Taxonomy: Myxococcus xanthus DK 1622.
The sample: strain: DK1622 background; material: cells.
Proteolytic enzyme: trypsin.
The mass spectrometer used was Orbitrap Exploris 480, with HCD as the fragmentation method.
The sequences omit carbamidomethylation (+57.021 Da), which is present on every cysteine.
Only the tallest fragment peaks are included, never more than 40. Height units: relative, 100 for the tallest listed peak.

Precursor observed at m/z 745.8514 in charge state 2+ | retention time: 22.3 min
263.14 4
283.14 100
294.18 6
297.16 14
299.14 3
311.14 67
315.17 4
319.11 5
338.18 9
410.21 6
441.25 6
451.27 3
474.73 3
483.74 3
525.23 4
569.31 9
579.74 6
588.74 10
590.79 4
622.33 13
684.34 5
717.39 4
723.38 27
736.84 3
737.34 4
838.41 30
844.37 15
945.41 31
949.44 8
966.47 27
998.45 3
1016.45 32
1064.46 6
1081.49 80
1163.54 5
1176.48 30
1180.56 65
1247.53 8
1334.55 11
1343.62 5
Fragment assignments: 263.14: int. YV; 283.14: a2+; 311.14: b2+; 338.18: y2+; 410.21: b3+; 451.27: y3+; 474.73: y8-H2O++; 483.74: y8++; 525.23: b4+; 590.79: y10++; 622.33: y5+; 723.38: y6+; 736.84: precursor-H2O++; 737.34: precursor-NH3++; 838.41: y7+; 949.44: y8-NH3+; 966.47: y8+; 1064.46: y9-NH3+; 1081.49: y9+; 1163.54: y10-NH3+; 1180.56: y10+; 1343.62: y11+
Rank 1: FYVDQDTGNLYR - high
Modifications: none
Chemical formula: C67H95N17O22
Monoisotopic mass: 1489.6838 Da
Backbone bonds with an ion: 9 of 11
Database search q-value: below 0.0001
From protein: LysM domain protein (MXAN_0563, Q1DEU1)
Position in protein: 506-517
Protein's organism: Myxococcus xanthus
Residues whose order the peaks leave open: G8-N9, Y11-R12
Apparently also in the isolation window: GVSACATCDGAFFK [z=2] - 294.18: y2+; 315.17: b4+; 441.25: y3+; 569.31: y5+; 684.34: y6+; 844.37: y7+; 945.41: y8+; 1016.45: y9+; 1176.48: y10+; 1247.53: y11+; 1334.55: y12+